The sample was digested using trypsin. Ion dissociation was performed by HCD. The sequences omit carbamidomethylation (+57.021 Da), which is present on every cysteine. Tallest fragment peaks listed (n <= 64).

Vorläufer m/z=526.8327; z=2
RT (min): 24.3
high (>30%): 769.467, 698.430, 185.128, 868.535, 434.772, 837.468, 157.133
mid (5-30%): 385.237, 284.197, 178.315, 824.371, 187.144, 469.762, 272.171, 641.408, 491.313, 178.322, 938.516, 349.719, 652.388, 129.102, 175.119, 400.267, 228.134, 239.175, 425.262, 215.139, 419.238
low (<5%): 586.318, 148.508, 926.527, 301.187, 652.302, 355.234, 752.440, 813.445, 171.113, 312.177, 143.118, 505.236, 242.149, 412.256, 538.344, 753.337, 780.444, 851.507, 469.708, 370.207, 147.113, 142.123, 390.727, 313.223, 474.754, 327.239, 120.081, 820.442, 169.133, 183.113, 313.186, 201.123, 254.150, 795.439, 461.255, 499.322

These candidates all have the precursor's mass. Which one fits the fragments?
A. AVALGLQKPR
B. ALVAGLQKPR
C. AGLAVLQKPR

B (ALVAGLQKPR). Matched ions (b and y): 11 for A, 15 for B and 8 for C.

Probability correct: 99%
What each peak is: 175.119 y1, 272.171 y2, 400.267 y3, 641.408 y5, 698.430 y6, 349.719 y6^2, 769.467 y7, 385.237 y7^2, 868.535 y8, 434.772 y8^2, 491.313 y9^2, 185.128 b2, 284.197 b3, 355.234 b4, 412.256 b5, 752.440 y7-NH3, 851.507 y8-NH3, 157.133 a2, 327.239 a4, 143.118 internal VA-CO, 171.113 internal VA, 228.134 internal VAG, 242.149 internal LQ, 370.207 internal AGLQ